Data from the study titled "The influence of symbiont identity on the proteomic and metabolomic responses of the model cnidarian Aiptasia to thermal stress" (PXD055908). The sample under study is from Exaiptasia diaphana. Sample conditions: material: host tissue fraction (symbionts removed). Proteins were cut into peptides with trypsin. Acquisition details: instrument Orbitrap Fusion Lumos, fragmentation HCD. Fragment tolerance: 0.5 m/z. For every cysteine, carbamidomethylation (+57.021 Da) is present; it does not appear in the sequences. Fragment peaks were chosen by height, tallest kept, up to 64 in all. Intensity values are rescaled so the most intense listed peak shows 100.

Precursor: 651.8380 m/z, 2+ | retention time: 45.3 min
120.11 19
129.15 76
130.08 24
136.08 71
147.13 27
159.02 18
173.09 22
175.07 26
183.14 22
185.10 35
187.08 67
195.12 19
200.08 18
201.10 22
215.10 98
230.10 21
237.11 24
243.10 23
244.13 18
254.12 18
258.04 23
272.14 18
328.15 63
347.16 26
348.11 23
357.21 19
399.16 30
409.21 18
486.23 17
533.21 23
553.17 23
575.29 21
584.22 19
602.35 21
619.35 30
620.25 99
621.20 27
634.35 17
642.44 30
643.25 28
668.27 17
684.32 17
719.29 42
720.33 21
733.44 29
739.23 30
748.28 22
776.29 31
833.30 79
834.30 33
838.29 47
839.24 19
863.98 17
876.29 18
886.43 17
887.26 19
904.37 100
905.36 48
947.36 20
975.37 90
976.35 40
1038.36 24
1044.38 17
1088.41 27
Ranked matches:
* DVLAANVSADTAR - 99%
Chemical formula: C53H91N17O21 | Explained intensity: 48% | Cleavages seen: 9 of 12 | Source protein: Uncharacterized protein (A0A913WWE5) | Protein positions: 1030-1042 | Taxon: Exaiptasia diaphana | Observed mass: 1301.661 Da | Order taken from the database: D1-V2, A9-D10, T11-A12
Labelled peaks: 904.37 -> y9, 620.25 -> y6, 215.10 -> b2, 975.37 -> y10, 833.30 -> y8, 187.08 -> a2, 328.15 -> b3, 905.36 -> y9 isotope, 719.29 -> y7, 976.35 -> y10 isotope, 834.30 -> y8 isotope, 642.44 -> prec-H2O²⁺, 399.16 -> b4, 1088.41 -> y11, 621.20 -> y6 isotope, 347.16 -> y3, 175.07 -> y1, 533.21 -> y5, 720.33 -> y7 isotope, 584.22 -> b6